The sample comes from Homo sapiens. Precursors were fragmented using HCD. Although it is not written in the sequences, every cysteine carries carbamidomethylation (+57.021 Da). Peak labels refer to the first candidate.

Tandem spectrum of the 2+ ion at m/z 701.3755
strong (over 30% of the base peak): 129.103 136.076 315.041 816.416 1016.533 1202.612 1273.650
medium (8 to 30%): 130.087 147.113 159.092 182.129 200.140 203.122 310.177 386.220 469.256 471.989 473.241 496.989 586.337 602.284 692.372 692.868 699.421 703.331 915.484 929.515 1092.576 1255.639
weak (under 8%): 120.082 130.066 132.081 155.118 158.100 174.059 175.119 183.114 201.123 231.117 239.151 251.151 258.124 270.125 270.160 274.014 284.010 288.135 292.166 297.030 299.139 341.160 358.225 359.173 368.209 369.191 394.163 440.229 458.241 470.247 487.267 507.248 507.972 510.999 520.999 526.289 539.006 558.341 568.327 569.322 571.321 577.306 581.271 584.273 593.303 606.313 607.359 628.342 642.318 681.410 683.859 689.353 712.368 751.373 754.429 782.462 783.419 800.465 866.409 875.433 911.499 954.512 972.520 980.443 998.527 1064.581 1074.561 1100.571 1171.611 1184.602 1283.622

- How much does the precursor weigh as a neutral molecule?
  Applying (m/z − 1.00728) × 2 yields 1400.736 Da.

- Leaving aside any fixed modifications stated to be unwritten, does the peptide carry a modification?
  The answer is no.

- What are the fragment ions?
  y(1) 147.113; y(2) 310.177; y(3) 473.241; y(4) 602.284; y(5) 703.331; y(6) 816.416; y(7) 915.484; y(7)^2 458.241; y(8) 1016.533; y(9) 1202.612; y(10) 1273.650; b(2) 200.140; b(3) 386.220; b(4) 487.267; b(5) 586.337; b(6) 699.421; b(7) 800.465; b(8) 929.515; b(9) 1092.576; b(10) 1255.639; y(1)-H2O 129.103; y(1)-NH3 130.087; y(2)-H2O 292.166; y(4)-H2O 584.273; y(8)-H2O 998.527; y(9)-H2O 1184.602; b(2)-H2O 182.129; b(2)-NH3 183.114; b(3)-H2O 368.209; b(3)-NH3 369.191; b(4)-H2O 469.256; b(5)-H2O 568.327; b(6)-H2O 681.410; b(7)-H2O 782.462; b(8)-H2O 911.499; b(9)-H2O 1074.561; a(3) 358.225; a(5) 558.341; a(9) 1064.581; precursor-H2O^2 692.372; precursor-NH3^2 692.868; internal TV 201.123; internal AW 258.124; internal WT-H2O 270.125; internal WT 288.135; internal AWT-H2O 341.160; internal AWT 359.173; internal TEY 394.163; internal LTEY 507.248; imm Y 136.076; imm W 159.092

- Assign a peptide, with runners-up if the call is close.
  KAWTVLTEYYK
ID confidence: high

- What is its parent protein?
  Bifunctional 3'-phosphoadenosine 5'-phosphosulfate synthase 1 (PAPSS1, O43252), residues 609 to 619.

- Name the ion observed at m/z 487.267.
  The peak at m/z 487.267 is b(4): the first 4 residues (KAWT), charge 1+.

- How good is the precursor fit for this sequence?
  Referenced to the computed m/z of 701.3743, the error is +1.7 ppm.